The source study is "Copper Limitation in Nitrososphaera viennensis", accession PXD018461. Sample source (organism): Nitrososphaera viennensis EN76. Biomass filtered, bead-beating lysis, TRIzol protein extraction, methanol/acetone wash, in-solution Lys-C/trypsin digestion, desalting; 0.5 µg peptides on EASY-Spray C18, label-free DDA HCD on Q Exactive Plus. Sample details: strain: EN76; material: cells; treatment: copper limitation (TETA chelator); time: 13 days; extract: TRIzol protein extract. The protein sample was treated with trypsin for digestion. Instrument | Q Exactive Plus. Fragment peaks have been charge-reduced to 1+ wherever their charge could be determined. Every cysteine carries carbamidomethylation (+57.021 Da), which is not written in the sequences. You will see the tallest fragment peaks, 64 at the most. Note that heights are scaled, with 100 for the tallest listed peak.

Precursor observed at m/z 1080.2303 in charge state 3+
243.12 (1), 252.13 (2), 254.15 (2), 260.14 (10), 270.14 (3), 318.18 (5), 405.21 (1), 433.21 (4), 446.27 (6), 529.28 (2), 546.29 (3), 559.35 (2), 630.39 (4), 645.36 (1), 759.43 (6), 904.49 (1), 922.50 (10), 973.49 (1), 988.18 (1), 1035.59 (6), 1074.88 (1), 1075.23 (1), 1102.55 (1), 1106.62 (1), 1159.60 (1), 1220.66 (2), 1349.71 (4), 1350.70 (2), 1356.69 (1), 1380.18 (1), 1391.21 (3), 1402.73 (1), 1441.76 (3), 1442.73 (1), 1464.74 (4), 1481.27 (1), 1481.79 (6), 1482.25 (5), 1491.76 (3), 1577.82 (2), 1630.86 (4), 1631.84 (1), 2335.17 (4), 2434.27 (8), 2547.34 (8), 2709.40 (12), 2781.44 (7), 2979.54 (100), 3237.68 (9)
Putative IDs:
1) MKPTAYLVNTSRGEIIDENALYEALKNGK: very high
Calculated mass: 3237.6704 Da
Precursor error: -0.4 ppm
Matched intensity: 83%
Bonds covered: 19 of 28
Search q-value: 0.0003
Annotated peaks: 318.18: y3+ +NGK; 446.27: y4+ +K; 559.35: y5+ +L; 630.39: y6+ +A; 759.43: y7+ +E; 922.50: y8+ +Y; 1035.59: y9+ +L; 1106.62: y10+ +A; 1220.66: y11+ +N; 1349.71: y12+ +E; 1464.74: y13+ +D; 1577.82: y14+ +I; 2335.17: y21+; 2434.27: y22+ +V; 2547.34: y23+ +L; 2781.44: y25+ +AY; 1391.21: y25++; 1441.76: y26++ +T; 2979.54: y27+ +P; 260.14: b2+ +MK; 529.28: b5+ +PTA; 904.49: b8+ +YLV; 1102.55: b20++; 1159.60: y21-NH3++; 1481.27: y27-H2O++; 1481.79: y27-NH3++; 243.12: b2-NH3+; 1402.73: b13-NH3+; 252.13: PTA-H2O internal; 270.14: PTA internal; 433.21: PTAY internal; 546.29: PTAYL internal; 645.36: PTAYLV internal